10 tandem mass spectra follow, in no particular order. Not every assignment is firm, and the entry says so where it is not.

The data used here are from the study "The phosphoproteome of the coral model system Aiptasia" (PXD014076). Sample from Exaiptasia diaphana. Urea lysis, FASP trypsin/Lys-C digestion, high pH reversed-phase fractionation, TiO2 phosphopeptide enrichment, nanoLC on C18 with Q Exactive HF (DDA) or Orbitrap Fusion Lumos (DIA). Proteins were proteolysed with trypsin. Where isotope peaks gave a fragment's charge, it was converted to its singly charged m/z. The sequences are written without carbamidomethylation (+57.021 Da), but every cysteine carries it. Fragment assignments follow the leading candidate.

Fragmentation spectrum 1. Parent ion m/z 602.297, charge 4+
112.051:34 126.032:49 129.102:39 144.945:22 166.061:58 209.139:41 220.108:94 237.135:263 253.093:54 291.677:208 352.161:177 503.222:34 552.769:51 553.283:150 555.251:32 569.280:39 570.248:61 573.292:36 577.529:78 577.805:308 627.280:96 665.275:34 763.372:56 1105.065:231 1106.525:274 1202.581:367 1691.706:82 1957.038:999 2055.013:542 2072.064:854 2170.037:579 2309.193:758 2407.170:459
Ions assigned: 209.139 a2; 237.135 b2; 253.093 int HD; 291.677 y5++; 352.161 b3; 553.283 b16+++; 577.529 y21++++; 577.805 precursor-H3PO4++++; 1105.065 y21-H3PO4++; 1957.038 y19-H3PO4; 2055.013 y19; 2072.064 y20-H3PO4; 2170.037 y20
Possible sequences: {"VHDPTTTSRPVSGPPQS[+79.9663]PPRGR": "very low, 30%", "VHDPTTTSRPVS[+79.9663]GPPQSPPRGR": "very low, 10%", "VHDPTTTS[+79.9663]RPVSGPPQSPPRGR": "very low, 5%", "VHDPT[+79.9663]TTSRPVSGPPQSPPRGR": "very low, 5%"}
The peaks do not settle the modification site.

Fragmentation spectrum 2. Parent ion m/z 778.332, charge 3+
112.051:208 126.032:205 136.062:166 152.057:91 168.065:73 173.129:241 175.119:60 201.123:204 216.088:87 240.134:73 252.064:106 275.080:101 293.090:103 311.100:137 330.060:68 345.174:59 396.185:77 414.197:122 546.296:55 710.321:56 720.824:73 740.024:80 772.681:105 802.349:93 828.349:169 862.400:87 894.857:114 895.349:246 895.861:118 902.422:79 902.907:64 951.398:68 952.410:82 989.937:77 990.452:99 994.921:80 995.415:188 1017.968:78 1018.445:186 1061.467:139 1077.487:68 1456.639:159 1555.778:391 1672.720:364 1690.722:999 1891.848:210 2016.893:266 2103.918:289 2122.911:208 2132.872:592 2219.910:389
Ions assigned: 173.129 a2; 175.119 y1; 201.123 b2; 240.134 b3-H2O; 345.174 b4; 414.197 b5-H2O; 546.296 y4; 710.321 y12++; 802.349 y14-H3PO4++; 862.400 y7; 894.857 y15++; 902.422 y16-H3PO4++; 951.398 y16++; 990.452 y8; 994.921 y17++; 995.415 y17++ 13C; 1017.968 y19-H3PO4++; 1061.467 y20-H3PO4++; 1077.487 y9; 1690.722 y15-H3PO4; 2132.872 y19; 2219.910 y20
Possible sequences: {"LSGSSLSS[+79.9663]DDNLSQNSDDKQR": "high, 95%"}
Intensity explained: 47% | Bonds covered: 11 of 20 | Taxon: Exaiptasia diaphana | Order taken from the database: G3-S4, S7-D9, D10-L12, N15-D17, D18-Q20

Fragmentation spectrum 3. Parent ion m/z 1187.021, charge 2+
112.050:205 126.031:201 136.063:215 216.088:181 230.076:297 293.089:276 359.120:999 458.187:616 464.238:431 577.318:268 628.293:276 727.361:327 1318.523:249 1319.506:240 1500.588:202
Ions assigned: 230.076 b2; 359.120 b3; 458.187 b4; 464.238 y4; 577.318 y5; 628.293 b6; 727.361 b7
Possible sequences: {"DNEVLGVEQATSS[+79.9663]QEELSTEK": "low, 40%", "DNEVLGVEQATS[+79.9663]SQEELSTEK": "very low, 35%", "DNEVLGVEQAT[+79.9663]SSQEELSTEK": "very low, 15%"}
The peaks do not settle the modification site.
Taxon: Exaiptasia diaphana

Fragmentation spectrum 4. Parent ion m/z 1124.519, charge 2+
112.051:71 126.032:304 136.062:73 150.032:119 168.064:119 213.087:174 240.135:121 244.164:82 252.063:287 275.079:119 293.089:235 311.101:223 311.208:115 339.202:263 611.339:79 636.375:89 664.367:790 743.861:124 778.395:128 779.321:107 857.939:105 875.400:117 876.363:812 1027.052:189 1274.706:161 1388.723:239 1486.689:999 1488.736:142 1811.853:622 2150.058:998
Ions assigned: 213.087 int PD; 240.135 b3-H3PO4; 244.164 y2; 339.202 b4-H3PO4; 611.339 int PAESLL; 664.367 b7-H3PO4; 743.861 y14++; 778.395 y8-H3PO4; 779.321 y7; 876.363 y8; 1274.706 b13-H3PO4; 1388.723 y14-H3PO4; 1486.689 y14; 1811.853 y17
Possible sequences: {"LGS[+79.9663]VPDIPAESLLPSSGHS[+79.9663]PK": "moderate, 65%", "LGS[+79.9663]VPDIPAESLLPSS[+79.9663]GHSPK": "very low, 10%", "LGS[+79.9663]VPDIPAESLLPS[+79.9663]SGHSPK": "very low, 10%"}
The peaks do not settle the modification site.
Taxon: Exaiptasia diaphana

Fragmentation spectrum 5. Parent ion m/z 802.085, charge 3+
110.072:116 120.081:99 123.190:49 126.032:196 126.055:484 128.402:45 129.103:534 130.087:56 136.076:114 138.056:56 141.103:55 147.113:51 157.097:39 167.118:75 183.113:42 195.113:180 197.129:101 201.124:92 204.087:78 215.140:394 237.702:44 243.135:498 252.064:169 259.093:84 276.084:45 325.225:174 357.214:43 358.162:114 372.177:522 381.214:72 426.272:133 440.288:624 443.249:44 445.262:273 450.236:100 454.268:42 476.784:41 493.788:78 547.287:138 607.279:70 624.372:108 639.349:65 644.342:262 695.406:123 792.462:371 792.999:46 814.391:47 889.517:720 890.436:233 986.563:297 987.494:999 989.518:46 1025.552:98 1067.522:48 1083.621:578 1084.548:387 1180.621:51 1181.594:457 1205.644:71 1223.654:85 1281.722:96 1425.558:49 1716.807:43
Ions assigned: 129.103 y1-H2O; 130.087 y1-NH3; 147.113 y1; 167.118 int PP-CO; 195.113 int PP; 197.129 int PV; 215.140 a2; 243.135 b2; 259.093 int EE; 325.225 y3-H2O; 358.162 int EEV; 372.177 b3; 381.214 int PPSV; 426.272 int PVKT; 440.288 y4; 445.262 y9-H3PO4++; 454.268 int EPVK; 493.788 y10-H3PO4++; 607.279 y5; 624.372 int PVKTPT; 695.406 y7-H3PO4; 792.462 y8-H3PO4; 889.517 y9-H3PO4; 890.436 y8; 986.563 y10-H3PO4; 987.494 y9; 1025.552 b9; 1067.522 y10-NH3; 1083.621 y11-H3PO4; 1084.548 y10; 1181.594 y11; 1205.644 b11-H2O; 1223.654 b11; 1281.722 y13-H3PO4
Possible sequences: {"LEEVEPVKTPTPPPPSVS[+79.9663]PPVK": "high, 95%"}
Intensity explained: 76% | Bonds covered: 10 of 21 | Taxon: Exaiptasia diaphana | Order taken from the database: L1-E2, V4-T9, P10-T11, P15-V17, P19-V21

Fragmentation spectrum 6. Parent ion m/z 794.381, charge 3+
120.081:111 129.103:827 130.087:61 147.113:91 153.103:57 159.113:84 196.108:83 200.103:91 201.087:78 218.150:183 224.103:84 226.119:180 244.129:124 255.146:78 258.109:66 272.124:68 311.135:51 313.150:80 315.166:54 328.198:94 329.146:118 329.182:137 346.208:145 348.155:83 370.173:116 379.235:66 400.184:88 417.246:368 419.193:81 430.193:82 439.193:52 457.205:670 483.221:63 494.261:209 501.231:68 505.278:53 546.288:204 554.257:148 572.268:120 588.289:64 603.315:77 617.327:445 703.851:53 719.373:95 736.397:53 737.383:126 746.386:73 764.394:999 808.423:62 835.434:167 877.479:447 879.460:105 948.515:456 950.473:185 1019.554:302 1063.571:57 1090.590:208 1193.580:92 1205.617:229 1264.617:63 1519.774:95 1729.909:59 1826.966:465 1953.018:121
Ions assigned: 120.081 imm F; 129.103 y1-H2O; 130.087 y1-NH3; 147.113 y1; 200.103 int AQ; 201.087 int AE; 218.150 y2; 244.129 int DK; 258.109 int DAA; 272.124 int AEA; 311.135 int EAQ-H2O; 313.150 b3-H2O; 315.166 int ADK; 328.198 y3-H2O; 329.146 int EAQ; 329.182 y3-NH3; 346.208 y3; 348.155 int FAE; 370.173 b4-H2O; 379.235 int PPIA; 400.184 int AEAQ; 417.246 y4; 419.193 int FAEA; 430.193 int ADKD; 457.205 b5-H3PO4; 494.261 int PPIAD; 546.288 y5; 554.257 b6-H3PO4; 603.315 y12++; 617.327 y6; 703.851 b15-H3PO4++; 746.386 y7-H2O; 764.394 y7; 808.423 y16-NH3++; 835.434 b9-H3PO4; 877.479 y8; 948.515 y9; 1019.554 y10; 1090.590 y11; 1193.580 b12-H3PO4; 1205.617 y12; 1264.617 b13-H3PO4; 1519.774 y15; 1729.909 y17; 1826.966 y18; 1953.018 y20-H3PO4
Possible sequences: {"SDKGS[+79.9663]PPIADKDAAALFAEAQAK": "moderate, 65%", "S[+79.9663]DKGSPPIADKDAAALFAEAQAK": "very low, 30%"}
The peaks do not settle the modification site.
Taxon: Exaiptasia diaphana

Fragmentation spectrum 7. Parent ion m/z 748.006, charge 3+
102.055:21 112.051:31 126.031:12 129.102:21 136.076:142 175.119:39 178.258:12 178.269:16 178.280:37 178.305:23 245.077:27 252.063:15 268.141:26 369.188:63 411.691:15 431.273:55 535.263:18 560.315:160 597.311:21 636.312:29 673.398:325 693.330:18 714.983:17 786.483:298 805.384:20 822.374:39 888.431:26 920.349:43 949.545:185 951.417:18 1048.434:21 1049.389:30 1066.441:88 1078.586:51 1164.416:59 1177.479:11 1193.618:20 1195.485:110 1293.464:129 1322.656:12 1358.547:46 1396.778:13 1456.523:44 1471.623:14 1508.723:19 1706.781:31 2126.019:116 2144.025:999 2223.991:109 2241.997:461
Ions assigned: 102.055 imm E; 136.076 imm Y; 175.119 y1; 245.077 int ED; 268.141 b2; 369.188 b3; 411.691 b8-H3PO4++; 431.273 y3; 535.263 b5-H3PO4; 560.315 y4; 597.311 y9++; 636.312 b6-H3PO4; 673.398 y5; 693.330 b7-H3PO4; 786.483 y6; 805.384 y13++; 822.374 b8-H3PO4; 888.431 y15-H3PO4++; 920.349 b8; 949.545 y7; 951.417 b9-H3PO4; 1049.389 b9; 1066.441 b10-H3PO4; 1078.586 y8; 1164.416 b10; 1193.618 y9; 1195.485 b11-H3PO4; 1293.464 b11; 1322.656 y10; 1358.547 b12-H3PO4; 1456.523 b12; 1471.623 b13-H3PO4; 1508.723 y12; 2241.997 precursor
Possible sequences: {"[-17.0265]-QRTPS[+79.9663]TGEEDEYLIEQKR": "high, 95%"}
Intensity explained: 64% | Bonds covered: 13 of 17 | Taxon: Exaiptasia diaphana | Order taken from the database: Q1-R2, P4-S5, G7-E8, Q16-K17

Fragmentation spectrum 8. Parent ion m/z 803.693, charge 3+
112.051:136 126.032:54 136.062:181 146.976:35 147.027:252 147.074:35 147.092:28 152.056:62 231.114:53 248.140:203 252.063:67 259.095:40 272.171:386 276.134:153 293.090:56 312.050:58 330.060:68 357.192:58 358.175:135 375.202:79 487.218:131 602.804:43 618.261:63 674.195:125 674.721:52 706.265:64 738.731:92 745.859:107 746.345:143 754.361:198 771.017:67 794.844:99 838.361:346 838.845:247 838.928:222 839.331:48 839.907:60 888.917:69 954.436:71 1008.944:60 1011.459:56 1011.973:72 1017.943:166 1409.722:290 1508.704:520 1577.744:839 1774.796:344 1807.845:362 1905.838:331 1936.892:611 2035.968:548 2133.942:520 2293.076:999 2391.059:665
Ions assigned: 248.140 a2; 272.171 y2; 276.134 b2; 357.192 b3-H2O; 358.175 b3-NH3; 375.202 b3; 487.218 b4-NH3; 602.804 y11-H3PO4++; 618.261 b5-NH3; 745.859 y14-H3PO4++; 794.844 y14++; 838.361 y15++; 1008.944 y18-H2O++; 1017.943 y18++; 1577.744 y15-H3PO4; 1774.796 y16; 1807.845 y17-H3PO4; 1905.838 y17; 1936.892 y18-H3PO4; 2035.968 y19-H3PO4; 2133.942 y19
Possible sequences: {"QFVEMVSGNDSEVRPSAHS[+79.9663]PR": "moderate, 80%"}

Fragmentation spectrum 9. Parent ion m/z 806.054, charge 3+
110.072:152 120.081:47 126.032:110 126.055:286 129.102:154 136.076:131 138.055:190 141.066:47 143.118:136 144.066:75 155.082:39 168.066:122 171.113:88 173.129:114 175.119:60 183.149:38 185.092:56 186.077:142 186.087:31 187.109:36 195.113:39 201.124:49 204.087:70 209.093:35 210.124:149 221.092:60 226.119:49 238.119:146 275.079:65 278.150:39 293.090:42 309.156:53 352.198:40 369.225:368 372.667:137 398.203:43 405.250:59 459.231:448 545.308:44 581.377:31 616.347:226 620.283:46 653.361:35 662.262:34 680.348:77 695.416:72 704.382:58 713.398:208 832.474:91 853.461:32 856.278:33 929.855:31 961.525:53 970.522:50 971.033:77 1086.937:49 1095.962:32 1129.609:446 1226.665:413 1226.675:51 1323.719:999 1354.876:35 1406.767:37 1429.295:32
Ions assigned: 110.072 imm H; 175.119 y1; 185.092 b2-H3PO4; 352.198 y3-NH3; 369.225 y3; 405.250 int PPPL; 581.377 y5; 653.361 y12-H2O++; 695.416 y6; 832.474 y7; 961.525 y8; 1129.609 y10; 1226.665 y11; 1323.719 y12; 1406.767 y13-H3PO4
Possible sequences: {"TT[+79.9663]PPPLPQT[+79.9663]PPPAEHNLVPPR": "moderate, 75%", "T[+79.9663]TPPPLPQT[+79.9663]PPPAEHNLVPPR": "very low, 25%"}
The peaks do not settle the modification site.
Taxon: Exaiptasia diaphana

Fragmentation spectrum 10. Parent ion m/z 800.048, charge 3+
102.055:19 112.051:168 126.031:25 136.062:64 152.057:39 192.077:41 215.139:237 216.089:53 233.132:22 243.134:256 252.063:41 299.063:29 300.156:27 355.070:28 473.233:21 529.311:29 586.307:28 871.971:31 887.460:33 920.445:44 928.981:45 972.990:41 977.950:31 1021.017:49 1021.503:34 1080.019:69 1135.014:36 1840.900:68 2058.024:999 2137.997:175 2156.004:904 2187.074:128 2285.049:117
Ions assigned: 102.055 imm E; 215.139 a2; 243.134 b2; 300.156 b3; 529.311 y4; 928.981 y16-H3PO4++; 2058.024 y19-H3PO4; 2137.997 y19-H2O; 2156.004 y19; 2187.074 y20-H3PO4; 2285.049 y20
Possible sequences: {"LEGGSDFDLSILDRSPS[+79.9663]PERK": "low, 45%", "LEGGSDFDLSILDRS[+79.9663]PSPERK": "low, 40%", "LEGGSDFDLS[+79.9663]ILDRSPSPERK": "very low, 5%"}
The peaks do not settle the modification site.